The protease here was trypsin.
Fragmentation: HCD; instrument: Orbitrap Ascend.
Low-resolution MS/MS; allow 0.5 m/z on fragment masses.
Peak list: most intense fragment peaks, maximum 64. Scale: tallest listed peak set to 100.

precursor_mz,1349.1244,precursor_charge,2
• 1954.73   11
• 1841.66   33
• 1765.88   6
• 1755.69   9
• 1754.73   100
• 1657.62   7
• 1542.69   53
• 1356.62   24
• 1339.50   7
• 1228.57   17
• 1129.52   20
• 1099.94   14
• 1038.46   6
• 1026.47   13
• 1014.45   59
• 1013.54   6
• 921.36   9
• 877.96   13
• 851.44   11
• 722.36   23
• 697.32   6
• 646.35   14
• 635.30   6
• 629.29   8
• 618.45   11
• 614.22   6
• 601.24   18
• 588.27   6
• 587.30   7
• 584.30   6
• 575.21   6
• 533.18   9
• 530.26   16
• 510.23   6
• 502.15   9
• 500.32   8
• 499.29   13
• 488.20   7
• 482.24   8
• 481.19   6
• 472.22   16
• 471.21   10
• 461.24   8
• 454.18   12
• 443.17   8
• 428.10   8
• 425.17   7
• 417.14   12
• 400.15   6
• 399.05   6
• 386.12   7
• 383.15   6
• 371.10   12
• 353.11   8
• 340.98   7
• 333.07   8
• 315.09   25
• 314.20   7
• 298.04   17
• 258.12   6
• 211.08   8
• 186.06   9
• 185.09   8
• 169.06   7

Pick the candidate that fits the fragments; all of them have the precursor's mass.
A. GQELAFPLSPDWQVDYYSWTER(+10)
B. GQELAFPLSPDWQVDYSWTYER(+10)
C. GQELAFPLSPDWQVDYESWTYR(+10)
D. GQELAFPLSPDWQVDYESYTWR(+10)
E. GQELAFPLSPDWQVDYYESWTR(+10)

The peptide is GQELAFPLSPDWQVDYESYTWR(+10) (D). The matched b and y ions number 22 for A, 21 for B, 22 for C, 24 for D and 21 for E.

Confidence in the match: confident
Marked peaks: 169.06 -> b2-NH3+ | 185.09 -> y1+ | 186.06 -> b2+ | 298.04 -> b3-NH3+ | 315.09 -> b3+ | 353.11 -> y2-H2O+ | 371.10 -> y2+ | 428.10 -> b4+ | 454.18 -> y3-H2O+ | 471.21 -> a5+ | 472.22 -> y3+ | 481.19 -> b5-H2O+ | 482.24 -> b5-NH3+ | 499.29 -> b5+ | 629.29 -> b6-NH3+ | 635.30 -> y4+ | 646.35 -> b6+ | 722.36 -> y5+ | 851.44 -> y6+ | 877.96 -> y13++ | 921.36 -> y14++ | 1014.45 -> y7+ | 1026.47 -> y16++ | 1099.94 -> y17++ | 1129.52 -> y8+ | 1228.57 -> y9+ | 1339.50 -> y10-NH3+ | 1356.62 -> y10+ | 1542.69 -> y11+ | 1657.62 -> y12+ | 1754.73 -> y13+ | 1755.69 -> y13+ iso1 | 1841.66 -> y14+ | 1954.73 -> y15+